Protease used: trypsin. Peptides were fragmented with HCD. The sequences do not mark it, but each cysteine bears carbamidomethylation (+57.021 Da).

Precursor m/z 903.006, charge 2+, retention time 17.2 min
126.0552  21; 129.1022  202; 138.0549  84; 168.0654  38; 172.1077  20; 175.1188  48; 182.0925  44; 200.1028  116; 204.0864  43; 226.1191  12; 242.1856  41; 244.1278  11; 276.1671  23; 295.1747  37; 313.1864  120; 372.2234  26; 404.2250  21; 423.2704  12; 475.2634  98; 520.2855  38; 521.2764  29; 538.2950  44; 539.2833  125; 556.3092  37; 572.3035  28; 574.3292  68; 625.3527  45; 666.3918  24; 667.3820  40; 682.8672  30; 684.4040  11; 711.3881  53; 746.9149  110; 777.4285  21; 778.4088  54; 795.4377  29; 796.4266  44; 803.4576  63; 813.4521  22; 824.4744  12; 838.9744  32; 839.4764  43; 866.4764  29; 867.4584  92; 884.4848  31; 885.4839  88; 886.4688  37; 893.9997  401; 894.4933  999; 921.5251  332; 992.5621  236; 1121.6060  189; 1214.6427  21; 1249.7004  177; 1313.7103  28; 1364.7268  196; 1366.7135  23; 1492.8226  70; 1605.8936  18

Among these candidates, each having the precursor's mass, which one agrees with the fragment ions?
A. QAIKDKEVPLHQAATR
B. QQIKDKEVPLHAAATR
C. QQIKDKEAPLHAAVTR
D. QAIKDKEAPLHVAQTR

Answer: D
b and y ion matches: 19 for A, 3 for B, 3 for C and 25 for D.

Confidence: 99%
Fragment matches: {"y1": 175.1188, "y2": 276.1671, "y3": 404.2250, "y4": 475.2634, "y5": 574.3292, "y6": 711.3881, "y7": 824.4744, "y8": 921.5251, "y9": 992.5621, "y10": 1121.6060, "y11": 1249.7004, "y11++": 625.3527, "y12": 1364.7268, "y12++": 682.8672, "y13": 1492.8226, "y13++": 746.9149, "y14": 1605.8936, "y14++": 803.4576, "y15++": 838.9744, "b2": 200.1028, "b3": 313.1864, "b5": 556.3092, "b6": 684.4040, "b7": 813.4521, "b8": 884.4848, "b2-H2O": 182.0925, "b3-H2O": 295.1747, "b4-H2O": 423.2704, "b5-H2O": 538.2950, "b5-NH3": 539.2833, "b6-H2O": 666.3918, "b6-NH3": 667.3820, "b7-H2O": 795.4377, "b7-NH3": 796.4266, "b8-H2O": 866.4764, "b8-NH3": 867.4584, "b11-NH3": 1214.6427, "b12-NH3": 1313.7103, "a2": 172.1077, "p-H2O++": 893.9997, "p-NH3++": 894.4933, "int(IK)": 242.1856, "int(KD)": 244.1278, "int(KDK)": 372.2234, "y15++ isotope": 839.4764}